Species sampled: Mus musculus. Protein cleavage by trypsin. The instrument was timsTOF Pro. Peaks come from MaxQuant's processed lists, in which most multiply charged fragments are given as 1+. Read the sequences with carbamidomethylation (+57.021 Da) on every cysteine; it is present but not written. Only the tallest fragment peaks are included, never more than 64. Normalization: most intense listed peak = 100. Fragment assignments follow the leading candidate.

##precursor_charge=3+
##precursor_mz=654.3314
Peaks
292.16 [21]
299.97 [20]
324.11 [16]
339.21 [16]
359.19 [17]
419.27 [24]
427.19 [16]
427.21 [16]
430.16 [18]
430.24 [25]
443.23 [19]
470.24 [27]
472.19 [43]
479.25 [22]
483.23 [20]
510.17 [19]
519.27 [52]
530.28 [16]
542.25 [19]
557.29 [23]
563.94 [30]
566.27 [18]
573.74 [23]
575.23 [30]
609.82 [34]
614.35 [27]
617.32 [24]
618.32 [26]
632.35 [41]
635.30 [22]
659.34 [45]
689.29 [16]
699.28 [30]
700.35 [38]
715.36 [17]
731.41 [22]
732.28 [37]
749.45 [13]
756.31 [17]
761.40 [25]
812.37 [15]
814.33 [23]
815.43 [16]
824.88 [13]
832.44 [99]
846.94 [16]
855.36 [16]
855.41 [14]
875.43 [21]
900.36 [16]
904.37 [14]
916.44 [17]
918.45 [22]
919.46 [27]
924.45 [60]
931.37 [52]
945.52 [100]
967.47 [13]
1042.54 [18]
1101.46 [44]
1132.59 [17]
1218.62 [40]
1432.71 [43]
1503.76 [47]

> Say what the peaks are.
y4+	519.27
y10-H2O++	557.29
y11++	609.82
y5-H2O+	614.35
y5+	632.35
y12++	659.34
y6+	761.40
y7-NH3+	815.43
y7+	832.44
y17++	924.45
y8+	945.52
y11+	1218.62
y13+	1432.71
y14+	1503.76

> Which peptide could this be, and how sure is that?
LTGWADVSDALAELKDEK (0.99)

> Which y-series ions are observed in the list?
y4, y5, y6, y7, y8, y11, y12, y13, y14 and y17.